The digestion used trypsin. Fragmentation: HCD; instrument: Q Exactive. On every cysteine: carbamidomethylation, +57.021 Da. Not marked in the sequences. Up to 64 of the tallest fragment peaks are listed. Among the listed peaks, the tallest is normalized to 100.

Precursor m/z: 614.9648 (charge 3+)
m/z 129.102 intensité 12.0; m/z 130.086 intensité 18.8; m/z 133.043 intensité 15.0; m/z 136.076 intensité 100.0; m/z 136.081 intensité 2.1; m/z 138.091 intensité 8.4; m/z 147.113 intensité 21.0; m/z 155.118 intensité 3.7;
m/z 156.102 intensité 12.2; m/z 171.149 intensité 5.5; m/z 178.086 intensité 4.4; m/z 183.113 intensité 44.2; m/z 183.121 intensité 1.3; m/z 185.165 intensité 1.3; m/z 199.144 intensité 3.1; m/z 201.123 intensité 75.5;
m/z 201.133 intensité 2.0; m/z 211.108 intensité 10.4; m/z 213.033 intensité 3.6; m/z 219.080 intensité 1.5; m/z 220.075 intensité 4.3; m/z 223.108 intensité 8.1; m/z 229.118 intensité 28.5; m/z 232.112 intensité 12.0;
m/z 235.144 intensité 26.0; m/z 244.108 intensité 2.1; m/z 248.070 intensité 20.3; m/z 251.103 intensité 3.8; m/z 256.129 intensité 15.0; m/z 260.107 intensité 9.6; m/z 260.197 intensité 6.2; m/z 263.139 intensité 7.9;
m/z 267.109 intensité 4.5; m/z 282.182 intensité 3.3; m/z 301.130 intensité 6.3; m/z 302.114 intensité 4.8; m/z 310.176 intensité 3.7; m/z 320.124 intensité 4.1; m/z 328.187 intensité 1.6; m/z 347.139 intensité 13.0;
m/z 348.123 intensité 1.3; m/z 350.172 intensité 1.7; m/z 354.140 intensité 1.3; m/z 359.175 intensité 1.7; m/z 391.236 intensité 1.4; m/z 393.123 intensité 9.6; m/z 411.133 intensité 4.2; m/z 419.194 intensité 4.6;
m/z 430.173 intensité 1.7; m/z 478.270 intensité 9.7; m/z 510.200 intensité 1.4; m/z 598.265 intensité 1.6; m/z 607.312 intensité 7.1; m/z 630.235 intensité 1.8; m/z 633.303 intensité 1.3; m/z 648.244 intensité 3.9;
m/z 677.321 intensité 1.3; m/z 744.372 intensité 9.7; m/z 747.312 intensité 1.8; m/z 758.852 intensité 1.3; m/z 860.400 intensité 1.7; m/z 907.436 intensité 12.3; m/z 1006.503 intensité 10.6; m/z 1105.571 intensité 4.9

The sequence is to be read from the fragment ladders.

A precursor at m/z 614.9648 with charge 3+ means a neutral mass of 1841.873 Da.

Series: y; read from: C-terminus; start: water plus a proton (19.018):
y1 147.113: +128.095 = K
y2 260.197: +113.084 = L/I
y3 391.236: +131.039 = M
y4 478.270: +87.034 = S
y5 607.312: +129.042 = E
y6 744.372: +137.060 = H
y7 907.436: +163.064 = Y
y8 1006.503: +99.067 = V
y9 1105.571: +99.068 = V
Beyond the last y ion, up to the whole peptide (MH+): 737.31 = a stretch of undetermined residues

b fragments, read from the N-terminus, starting with one proton (1.007):
b2 229.118: +228.111 = perhaps D + L/I, or E + V, or M + P (order unknown)
b3 328.187: +99.069 = V

Across the two ladders, b 328.187 to the complement of y 1105.571: 410.13 = a stretch of undetermined residues

Combined: [228.111 Da]V[410.13 Da]VVYHESMLK. These steps give only the mass of each gap. Any L could be I.

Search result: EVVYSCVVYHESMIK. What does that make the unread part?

EV weighs 228.111, for the gap of 228.111.
YSC[+57.0215] weighs 410.126, for the gap of 410.13.
Its calculated mass is 1841.869 Da, and the precursor gives 1841.873.

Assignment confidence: very strong
Matched peaks: 129.10 = y(1)-18; 130.09 = y(1)-17; 133.04 = immonium C(cam); 136.08 = immonium Y; 147.11 = y(1); 171.15 = internal VV-28; 199.14 = internal VV; 201.12 = a(2); 211.11 = b(2)-18; 219.08 = internal SM; 220.08 = internal SC-28; 223.11 = internal YS-28; 229.12 = b(2); 232.11 = internal CV-28; 235.14 = internal VY-28; 248.07 = internal SC; 251.10 = internal YS; 260.11 = internal CV; 260.20 = y(2); 263.14 = internal VY; 267.11 = internal HE; 301.13 = internal YH; 310.18 = b(3)-18; 328.19 = b(3); 347.14 = internal SCV; 348.12 = internal ESM; 350.17 = internal VYS; 354.14 = internal HES; 359.18 = internal CVV; 391.24 = y(3); 393.12 = internal YSC-18; 411.13 = internal YSC; 430.17 = internal YHE; 478.27 = y(4); 510.20 = internal VYSC; 607.31 = y(5); 633.30 = y(10)(2+); 744.37 = y(6); 907.44 = y(7); 1006.50 = y(8); 1105.57 = y(9)